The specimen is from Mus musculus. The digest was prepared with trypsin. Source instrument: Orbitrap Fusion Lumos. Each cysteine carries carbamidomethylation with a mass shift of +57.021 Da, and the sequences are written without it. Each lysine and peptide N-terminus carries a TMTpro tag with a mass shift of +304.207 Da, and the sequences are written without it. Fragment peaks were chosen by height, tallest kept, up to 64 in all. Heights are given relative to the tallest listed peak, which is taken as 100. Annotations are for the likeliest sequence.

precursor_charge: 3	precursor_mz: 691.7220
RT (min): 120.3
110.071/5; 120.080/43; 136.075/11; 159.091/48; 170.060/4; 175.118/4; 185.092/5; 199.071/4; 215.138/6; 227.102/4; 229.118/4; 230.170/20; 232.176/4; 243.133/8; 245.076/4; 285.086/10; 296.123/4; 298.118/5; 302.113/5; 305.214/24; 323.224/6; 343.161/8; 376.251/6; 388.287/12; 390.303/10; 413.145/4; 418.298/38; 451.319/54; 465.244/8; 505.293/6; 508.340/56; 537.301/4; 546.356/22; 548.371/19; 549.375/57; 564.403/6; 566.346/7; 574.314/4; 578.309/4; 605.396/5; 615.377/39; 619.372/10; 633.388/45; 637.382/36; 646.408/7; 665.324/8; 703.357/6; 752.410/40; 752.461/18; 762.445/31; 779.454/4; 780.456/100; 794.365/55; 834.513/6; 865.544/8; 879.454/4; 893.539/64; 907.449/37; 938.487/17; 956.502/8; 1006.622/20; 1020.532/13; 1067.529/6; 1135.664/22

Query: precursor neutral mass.
Applying (m/z − 1.00728) × 3 yields 2072.144 Da.

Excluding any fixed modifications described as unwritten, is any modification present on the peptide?
The answer is no.

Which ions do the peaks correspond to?
- b(4), 780.456
- b(5), 893.539
- y(2), 508.340
- y(1), 451.319
- immonium W, 159.091
- b(3), 633.388
- immonium F, 120.080
- y(4), 752.410
- b(3)-H2O, 615.377
- b(1), 418.298
- y(3), 637.382
- b(4)-H2O, 762.445
- tag ion, 305.214
- b(2), 546.356
- b(7), 1135.664
- b(6), 1006.622
- a(4), 752.461
- y(5), 938.487
- y(3)-H2O, 619.372
- a(1), 390.303
- internal-LE, 243.133
- a(5), 865.544
- internal-LE-CO, 215.138
- y(6), 1067.529
- a(3), 605.396
- internal-WD, 302.113
- internal-DE, 245.076

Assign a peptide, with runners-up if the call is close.
IQSFILEWDEGK
Confidence: 0.99
Alternatives: nothing close

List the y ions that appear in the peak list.
y1, y2, y3, y4, y5 and y6.

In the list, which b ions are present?
b1, b2, b3, b4, b5, b6 and b7.